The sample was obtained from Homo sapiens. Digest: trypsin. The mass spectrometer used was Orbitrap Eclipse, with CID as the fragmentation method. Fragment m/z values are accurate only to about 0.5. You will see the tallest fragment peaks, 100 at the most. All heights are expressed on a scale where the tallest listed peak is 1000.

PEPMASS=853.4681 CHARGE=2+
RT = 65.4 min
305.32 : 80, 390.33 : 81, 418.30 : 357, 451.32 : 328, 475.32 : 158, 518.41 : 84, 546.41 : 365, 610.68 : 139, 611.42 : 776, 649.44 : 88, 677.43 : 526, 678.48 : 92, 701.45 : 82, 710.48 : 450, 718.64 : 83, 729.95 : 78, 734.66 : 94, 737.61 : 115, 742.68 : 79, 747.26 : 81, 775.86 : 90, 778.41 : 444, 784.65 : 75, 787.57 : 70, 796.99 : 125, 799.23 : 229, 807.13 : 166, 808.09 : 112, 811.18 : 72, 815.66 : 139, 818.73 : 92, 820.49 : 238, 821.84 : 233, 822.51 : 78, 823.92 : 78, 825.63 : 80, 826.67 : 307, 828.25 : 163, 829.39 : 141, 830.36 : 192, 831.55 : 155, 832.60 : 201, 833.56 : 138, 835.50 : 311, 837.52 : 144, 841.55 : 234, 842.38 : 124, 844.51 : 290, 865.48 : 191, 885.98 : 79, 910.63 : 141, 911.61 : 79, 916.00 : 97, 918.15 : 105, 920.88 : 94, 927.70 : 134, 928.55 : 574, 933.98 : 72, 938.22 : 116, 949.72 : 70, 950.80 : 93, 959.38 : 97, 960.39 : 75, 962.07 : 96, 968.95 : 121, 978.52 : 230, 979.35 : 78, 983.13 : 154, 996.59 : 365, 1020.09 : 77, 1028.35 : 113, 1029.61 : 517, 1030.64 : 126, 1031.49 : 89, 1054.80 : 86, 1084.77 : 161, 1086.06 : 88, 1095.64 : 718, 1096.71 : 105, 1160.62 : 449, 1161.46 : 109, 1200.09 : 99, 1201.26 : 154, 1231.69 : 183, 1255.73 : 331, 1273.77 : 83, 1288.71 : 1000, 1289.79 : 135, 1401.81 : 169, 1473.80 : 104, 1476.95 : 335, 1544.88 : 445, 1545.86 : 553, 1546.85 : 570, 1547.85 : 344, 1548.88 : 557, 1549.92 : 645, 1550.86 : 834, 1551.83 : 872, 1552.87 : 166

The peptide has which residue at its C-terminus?
Residue: lysine (K).

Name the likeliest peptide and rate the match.
[+304.2071]-LGAMTSMVC[+57.0215]K[+304.2071]
Confidence in the match: 99%
Runners-up: -

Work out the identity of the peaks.
390.33 -> a1, 418.30 -> b1, 451.32 -> y1, 475.32 -> b2, 518.41 -> a3, 546.41 -> b3, 611.42 -> y2, 649.44 -> a4, 677.43 -> b4, 678.48 -> b4 iso1, 710.48 -> y3, 778.41 -> b5, 837.52 -> a6, 841.55 -> y4, 842.38 -> y4 iso1, 844.51 -> precursor-H2O²⁺, 865.48 -> b6, 928.55 -> y5, 978.52 -> b7-H2O, 979.35 -> b7-H2O iso1, 996.59 -> b7, 1029.61 -> y6, 1030.64 -> y6 iso1, 1095.64 -> b8, 1096.71 -> b8 iso1, 1160.62 -> y7, 1161.46 -> y7 iso1, 1231.69 -> y8, 1255.73 -> b9, 1288.71 -> y9, 1289.79 -> y9 iso1

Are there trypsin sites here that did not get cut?
None.